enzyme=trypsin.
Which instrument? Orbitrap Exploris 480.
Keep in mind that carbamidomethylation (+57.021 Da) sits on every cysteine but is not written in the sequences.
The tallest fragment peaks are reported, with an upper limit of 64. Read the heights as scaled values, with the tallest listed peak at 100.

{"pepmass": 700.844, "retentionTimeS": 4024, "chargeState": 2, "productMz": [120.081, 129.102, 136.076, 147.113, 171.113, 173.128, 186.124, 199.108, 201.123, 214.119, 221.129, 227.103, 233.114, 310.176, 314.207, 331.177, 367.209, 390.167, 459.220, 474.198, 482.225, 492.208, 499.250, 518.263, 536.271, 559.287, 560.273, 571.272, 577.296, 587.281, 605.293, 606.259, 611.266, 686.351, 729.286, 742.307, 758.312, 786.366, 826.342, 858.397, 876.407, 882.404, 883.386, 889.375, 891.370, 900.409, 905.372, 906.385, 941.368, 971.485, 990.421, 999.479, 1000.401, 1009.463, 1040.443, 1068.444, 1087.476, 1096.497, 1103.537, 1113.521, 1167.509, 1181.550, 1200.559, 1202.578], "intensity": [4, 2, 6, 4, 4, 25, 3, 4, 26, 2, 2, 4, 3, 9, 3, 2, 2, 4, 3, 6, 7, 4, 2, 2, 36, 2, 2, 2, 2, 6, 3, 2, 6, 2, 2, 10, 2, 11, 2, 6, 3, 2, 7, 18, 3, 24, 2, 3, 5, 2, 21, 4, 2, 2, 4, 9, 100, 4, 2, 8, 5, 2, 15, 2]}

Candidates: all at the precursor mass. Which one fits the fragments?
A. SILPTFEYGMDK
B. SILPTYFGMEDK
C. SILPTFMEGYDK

C

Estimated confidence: firm
Matched peaks: y(1) (147.11), y(4) (482.23), y(5) (611.27), y(6) (742.31), y(7) (889.38), y(8) (990.42), y(9) (1087.48), y(10) (1200.56), b(2) (201.12), b(3) (314.21), y(1)-18 (129.10), a(2) (173.13), int(PT-28) (171.11), int(PT) (199.11), int(PTFME) (606.26), immonium F (120.08), immonium Y (136.08)